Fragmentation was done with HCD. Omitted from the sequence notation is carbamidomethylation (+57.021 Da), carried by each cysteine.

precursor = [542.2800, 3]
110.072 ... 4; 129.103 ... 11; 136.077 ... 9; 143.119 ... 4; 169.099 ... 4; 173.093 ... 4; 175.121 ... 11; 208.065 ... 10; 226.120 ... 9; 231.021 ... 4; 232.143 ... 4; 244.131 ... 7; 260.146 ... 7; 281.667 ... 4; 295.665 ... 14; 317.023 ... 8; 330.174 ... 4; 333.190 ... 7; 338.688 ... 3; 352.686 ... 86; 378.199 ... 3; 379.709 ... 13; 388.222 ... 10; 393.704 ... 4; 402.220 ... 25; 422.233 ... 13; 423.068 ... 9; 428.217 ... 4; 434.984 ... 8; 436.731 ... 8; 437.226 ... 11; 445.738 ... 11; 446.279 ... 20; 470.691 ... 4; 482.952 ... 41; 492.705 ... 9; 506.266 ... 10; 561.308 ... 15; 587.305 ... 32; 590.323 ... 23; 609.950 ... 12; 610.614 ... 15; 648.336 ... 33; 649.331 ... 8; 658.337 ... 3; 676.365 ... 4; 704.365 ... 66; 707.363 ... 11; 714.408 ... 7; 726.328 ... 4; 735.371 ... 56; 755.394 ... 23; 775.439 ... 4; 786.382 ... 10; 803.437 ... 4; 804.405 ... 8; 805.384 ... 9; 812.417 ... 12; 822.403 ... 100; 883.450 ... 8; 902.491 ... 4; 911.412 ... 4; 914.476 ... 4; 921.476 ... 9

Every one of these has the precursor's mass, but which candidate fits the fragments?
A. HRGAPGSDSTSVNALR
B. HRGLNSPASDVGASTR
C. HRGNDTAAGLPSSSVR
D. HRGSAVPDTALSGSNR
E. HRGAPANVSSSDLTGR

E fits best. Matched b and y ions by option: 3 for A, 3 for B, 1 for C, 3 for D and 18 for E.

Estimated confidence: near certain
Ions assigned: 175.121 [y1]; 232.143 [y2]; 333.190 [y3]; 446.279 [y4]; 561.308 [y5]; 648.336 [y6]; 735.371 [y7]; 822.403 [y8]; 921.476 [y9]; 422.233 [b4]; 260.146 [b5(2+)]; 590.323 [b6]; 295.665 [b6(2+)]; 704.365 [b7]; 352.686 [b7(2+)]; 803.437 [b8]; 402.220 [b8(2+)]; 445.738 [b9(2+)]; 805.384 [y8-NH3]; 393.704 [b8-NH3(2+)]; 436.731 [b9-H2O(2+)]; 437.226 [b9-NH3(2+)]; 775.439 [a8]; 169.099 [int AP]; 226.120 [int GAP]; 110.072 [imm. H]